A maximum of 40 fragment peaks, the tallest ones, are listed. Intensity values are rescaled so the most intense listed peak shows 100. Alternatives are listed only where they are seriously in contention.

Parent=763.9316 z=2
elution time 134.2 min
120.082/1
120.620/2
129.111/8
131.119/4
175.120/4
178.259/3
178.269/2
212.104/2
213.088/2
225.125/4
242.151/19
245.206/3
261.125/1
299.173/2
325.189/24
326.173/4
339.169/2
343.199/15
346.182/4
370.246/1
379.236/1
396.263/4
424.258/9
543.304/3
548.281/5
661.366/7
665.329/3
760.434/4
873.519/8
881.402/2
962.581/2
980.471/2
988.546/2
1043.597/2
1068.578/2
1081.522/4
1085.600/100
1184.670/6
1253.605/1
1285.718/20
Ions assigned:
y1	175.120
y6	548.281
y7	661.366
y8	760.434
y9	873.519
y10	988.546
y11	1085.600
y11++	543.304
y12	1184.670
y13	1285.718
b2	242.151
b3	343.199
y11-NH3	1068.578
b2-NH3	225.125
b3-H2O	325.189
b3-NH3	326.173
b4-H2O	424.258
PD internal	213.088
Call: LQTVPDLVLGASSAR (99%)
Modifications: none
Molecular formula: C66H115N19O22
Precursor mass error: +1.5 ppm
Explained intensity: 80%
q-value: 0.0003

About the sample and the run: The sample was taken from Rhizobium etli CFN 42. Experimental condition: strain: CFN42; material: bacteroids from root nodules; setting: symbiosis with Phaseolus vulgaris; time: 18 days post-inoculation. Enzymatic digestion was performed using trypsin. The mass spectrometer used was LTQ, with HCD as the fragmentation method.